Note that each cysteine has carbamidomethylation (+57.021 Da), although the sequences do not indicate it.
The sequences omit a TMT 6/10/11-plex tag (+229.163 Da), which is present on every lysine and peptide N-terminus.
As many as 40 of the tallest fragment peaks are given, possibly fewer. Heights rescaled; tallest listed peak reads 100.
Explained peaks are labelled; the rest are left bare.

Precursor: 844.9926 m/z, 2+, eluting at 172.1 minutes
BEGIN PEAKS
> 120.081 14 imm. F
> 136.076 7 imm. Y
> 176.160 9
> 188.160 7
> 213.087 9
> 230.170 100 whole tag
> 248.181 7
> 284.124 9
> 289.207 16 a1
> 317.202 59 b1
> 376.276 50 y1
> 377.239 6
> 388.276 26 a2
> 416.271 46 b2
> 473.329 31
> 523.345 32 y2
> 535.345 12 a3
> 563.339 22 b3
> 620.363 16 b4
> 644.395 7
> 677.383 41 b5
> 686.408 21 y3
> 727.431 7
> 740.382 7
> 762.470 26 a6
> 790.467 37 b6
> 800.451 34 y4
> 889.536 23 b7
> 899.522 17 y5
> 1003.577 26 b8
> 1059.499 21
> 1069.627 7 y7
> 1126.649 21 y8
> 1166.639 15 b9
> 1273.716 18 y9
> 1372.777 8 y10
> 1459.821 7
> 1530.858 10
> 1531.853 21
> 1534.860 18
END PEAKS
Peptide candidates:
1) SVFGGLVNYFK	0.99
PTMs: only the fixed ones
Monoisotopic mass: 1687.9703 Da
Precursor mass error: +0.2 ppm
Matched intensity: 80%
Cleavages seen: 10 of 10
Precursor neutral mass: 1687.971 Da

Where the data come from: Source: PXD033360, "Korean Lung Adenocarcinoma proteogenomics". Taxon: Homo sapiens. Experimental condition: material: lung tissue; clinical group: never-smoker lung adenocarcinoma without EGFR or ALK alteration; extract: tryptic peptides, high-pH reversed-phase fraction, global proteome; fraction: 8. For digestion, trypsin was used. Fragment spectra were generated by HCD and measured on Q Exactive.